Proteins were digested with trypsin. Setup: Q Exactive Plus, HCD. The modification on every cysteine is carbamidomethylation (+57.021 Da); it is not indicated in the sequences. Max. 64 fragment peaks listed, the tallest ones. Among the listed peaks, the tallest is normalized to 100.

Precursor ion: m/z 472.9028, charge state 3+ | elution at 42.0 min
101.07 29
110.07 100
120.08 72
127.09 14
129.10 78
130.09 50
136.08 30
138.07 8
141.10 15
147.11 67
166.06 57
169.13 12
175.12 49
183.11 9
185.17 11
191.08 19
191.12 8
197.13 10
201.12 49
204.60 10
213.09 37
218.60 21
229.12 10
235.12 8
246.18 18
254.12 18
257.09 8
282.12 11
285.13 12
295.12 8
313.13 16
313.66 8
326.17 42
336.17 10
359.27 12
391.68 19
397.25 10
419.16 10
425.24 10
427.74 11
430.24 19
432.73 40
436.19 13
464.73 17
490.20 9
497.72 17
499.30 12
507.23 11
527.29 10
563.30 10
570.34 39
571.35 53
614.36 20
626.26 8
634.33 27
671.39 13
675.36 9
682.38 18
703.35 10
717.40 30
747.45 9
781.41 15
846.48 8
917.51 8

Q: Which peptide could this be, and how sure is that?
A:
1. M(ox)ASGHAFQPDLVK (99%)

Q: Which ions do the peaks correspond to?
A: y1 +K 147.11; y2 +V 246.18; y3 +L 359.27; y5 +PD 571.35; y7 +FQ 846.48; y8 +A 917.51; y1-H2O 129.10; y1-NH3 130.09; y6-NH3 682.38; b5-CH4SO 436.19; b6-CH4SO 507.23; a2 191.08; internal SGH 282.12; internal PDL 326.17; internal PDLV 425.24; imm(Q) 101.07; imm(H) 110.07; imm(F) 120.08

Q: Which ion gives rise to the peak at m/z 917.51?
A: The peak at m/z 917.51 is assigned to y8, which represents the last 8 residues (AFQPDLVK), charge 1+.

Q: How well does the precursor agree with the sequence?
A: Calculated m/z 472.9029 implies an error of -0.1 ppm.